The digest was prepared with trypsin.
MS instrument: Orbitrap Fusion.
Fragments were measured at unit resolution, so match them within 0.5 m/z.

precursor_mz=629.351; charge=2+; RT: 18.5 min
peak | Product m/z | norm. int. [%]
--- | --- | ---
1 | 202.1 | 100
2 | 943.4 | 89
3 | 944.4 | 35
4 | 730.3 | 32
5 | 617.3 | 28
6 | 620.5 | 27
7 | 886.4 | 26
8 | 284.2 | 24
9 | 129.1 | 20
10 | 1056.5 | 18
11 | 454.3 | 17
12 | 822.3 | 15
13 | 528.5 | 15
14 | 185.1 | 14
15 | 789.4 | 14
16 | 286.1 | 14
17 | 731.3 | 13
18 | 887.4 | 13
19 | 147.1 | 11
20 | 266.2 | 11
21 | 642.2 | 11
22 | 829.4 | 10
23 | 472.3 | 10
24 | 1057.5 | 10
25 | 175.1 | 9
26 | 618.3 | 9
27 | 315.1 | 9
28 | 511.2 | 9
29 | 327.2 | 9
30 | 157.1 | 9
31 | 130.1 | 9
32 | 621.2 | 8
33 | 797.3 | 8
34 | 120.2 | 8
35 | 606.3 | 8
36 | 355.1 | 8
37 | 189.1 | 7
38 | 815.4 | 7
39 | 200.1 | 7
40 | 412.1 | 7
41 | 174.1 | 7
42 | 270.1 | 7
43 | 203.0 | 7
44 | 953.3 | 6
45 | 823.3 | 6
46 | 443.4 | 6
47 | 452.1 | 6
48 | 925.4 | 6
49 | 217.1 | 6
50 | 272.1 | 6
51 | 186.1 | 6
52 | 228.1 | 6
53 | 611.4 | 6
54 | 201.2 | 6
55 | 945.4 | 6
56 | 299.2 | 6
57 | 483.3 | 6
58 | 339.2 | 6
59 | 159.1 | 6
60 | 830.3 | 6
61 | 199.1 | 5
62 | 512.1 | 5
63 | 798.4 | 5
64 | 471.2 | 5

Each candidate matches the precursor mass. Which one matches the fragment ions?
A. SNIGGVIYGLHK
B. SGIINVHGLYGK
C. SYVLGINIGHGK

Candidate A. b and y ions matched: 14 for A, 2 for B and 3 for C.

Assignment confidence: 99%
Annotated peaks: y1-H2O 129.1, y1 147.1, a2 174.1, b2-NH3 185.1, b2 202.1, y2-H2O 266.2, y2 284.2, b3 315.1, b4-NH3 355.1, b5-NH3 412.1, y4 454.3, y9++ 472.3, b6-NH3 511.2, y5 617.3, y5 M+1 618.3, parent-H2O++ 620.5, parent-NH3++ 621.2, y6 730.3, y6 M+1 731.3, y7 829.4, y7 M+1 830.3, y8 886.4, y8 M+1 887.4, y9-H2O 925.4, y9 943.4, y9 M+1 944.4, y10 1056.5, y10 M+1 1057.5